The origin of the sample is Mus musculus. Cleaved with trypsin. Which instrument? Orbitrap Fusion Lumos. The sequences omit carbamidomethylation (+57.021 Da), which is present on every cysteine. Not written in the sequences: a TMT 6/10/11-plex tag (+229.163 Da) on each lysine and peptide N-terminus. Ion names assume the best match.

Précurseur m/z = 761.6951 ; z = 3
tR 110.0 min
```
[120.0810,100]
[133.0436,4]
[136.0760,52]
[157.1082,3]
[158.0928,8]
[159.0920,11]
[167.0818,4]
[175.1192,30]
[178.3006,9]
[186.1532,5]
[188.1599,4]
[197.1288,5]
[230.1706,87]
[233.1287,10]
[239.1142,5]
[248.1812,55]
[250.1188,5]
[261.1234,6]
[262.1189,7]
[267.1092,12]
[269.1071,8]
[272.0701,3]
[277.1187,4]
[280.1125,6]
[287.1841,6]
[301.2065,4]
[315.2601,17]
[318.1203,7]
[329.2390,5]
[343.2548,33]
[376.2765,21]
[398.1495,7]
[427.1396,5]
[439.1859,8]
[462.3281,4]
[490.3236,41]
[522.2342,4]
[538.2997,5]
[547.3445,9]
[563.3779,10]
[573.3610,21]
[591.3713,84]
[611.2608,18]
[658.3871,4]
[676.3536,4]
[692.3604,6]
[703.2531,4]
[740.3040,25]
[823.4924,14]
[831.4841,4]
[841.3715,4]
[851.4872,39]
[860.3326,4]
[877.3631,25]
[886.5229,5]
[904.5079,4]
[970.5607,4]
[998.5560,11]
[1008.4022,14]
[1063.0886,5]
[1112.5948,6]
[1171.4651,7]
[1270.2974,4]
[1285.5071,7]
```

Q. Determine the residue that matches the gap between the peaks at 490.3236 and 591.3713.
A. The gap equals 101.0477 and corresponds to threonine (T), which has a residue mass of 101.0477.

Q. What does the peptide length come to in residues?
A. The peptide is 15 residues long.

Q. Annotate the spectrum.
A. {"y1+ +R": 175.1192, "y4+ +CFE": 611.2608, "y5+ +E": 740.3040, "y6+ +H": 877.3631, "y6++": 439.1859, "y7+ +M": 1008.4022, "y8+ +Y": 1171.4651, "y9+ +N": 1285.5071, "b1+ +I": 343.2548, "b2+ +F": 490.3236, "b3+ +T": 591.3713, "b5+ +PY": 851.4872, "b6+ +F": 998.5560, "b7+ +N": 1112.5948, "y1-H2O+": 157.1082, "y1-NH3+": 158.0928, "y6-NH3+": 860.3326, "b3-H2O+": 573.3610, "a1+": 315.2601, "a2+": 462.3281, "a3+": 563.3779, "a5+": 823.4924, "a6+": 970.5607, "internal-PY-CO": 233.1287, "internal-HE-CO": 239.1142, "internal-PY": 261.1234, "internal-FN": 262.1189, "internal-HE": 267.1092, "internal-MH": 269.1071, "internal-FE": 277.1187, "internal-MHE": 398.1495, "internal-HEC": 427.1396, "internal-PYFN": 522.2342, "imm(F)": 120.0810, "imm(C(cam))": 133.0436, "imm(Y)": 136.0760, "whole tag": 230.1706}

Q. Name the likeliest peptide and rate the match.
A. IFTPYFNYMHECFER, 99%

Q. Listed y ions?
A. y1, y4, y5, y6, y7, y8 and y9.

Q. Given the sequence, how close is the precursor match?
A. Against the calculated m/z of 761.6903, the error is +6.3 ppm.

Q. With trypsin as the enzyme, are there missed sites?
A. Missed sites: 0.